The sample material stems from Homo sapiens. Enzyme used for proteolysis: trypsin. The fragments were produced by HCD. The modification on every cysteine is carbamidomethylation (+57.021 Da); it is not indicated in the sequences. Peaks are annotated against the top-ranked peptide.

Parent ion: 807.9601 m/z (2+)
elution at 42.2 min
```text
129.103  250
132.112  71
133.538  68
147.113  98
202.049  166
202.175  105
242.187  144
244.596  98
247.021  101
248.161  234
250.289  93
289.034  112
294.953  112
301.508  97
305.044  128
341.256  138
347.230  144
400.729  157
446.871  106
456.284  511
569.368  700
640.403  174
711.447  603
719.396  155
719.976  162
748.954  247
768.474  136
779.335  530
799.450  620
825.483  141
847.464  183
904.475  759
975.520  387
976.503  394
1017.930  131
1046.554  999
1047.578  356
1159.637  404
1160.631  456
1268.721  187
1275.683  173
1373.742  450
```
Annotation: 129.10 -> y1-18, 147.11 -> y1, 242.19 -> b2, 248.16 -> y2, 341.26 -> b3, 347.23 -> y3, 456.28 -> b4, 569.37 -> b5, 640.40 -> b6, 711.45 -> b7, 719.40 -> y7, 768.47 -> b8, 799.45 -> p-17^2, 825.48 -> b9, 847.46 -> y9, 904.48 -> y10, 975.52 -> y11, 1046.55 -> y12, 1159.64 -> y13, 1160.63 -> y13+i, 1373.74 -> y15
Top hit: KLVDLAAGGATAAEVTK 99%
Modified residues: none | Chemical formula: C70H123N19O24 | Monoisotopic mass: 1613.8988 Da | From protein: Protein ripply1 (RIPPLY1, Q0D2K3) | Protein positions: 73-89 | Organism: Homo sapiens | Neutral mass: 1613.906 Da | Stretches of unproven order: K1-L2, T11-E14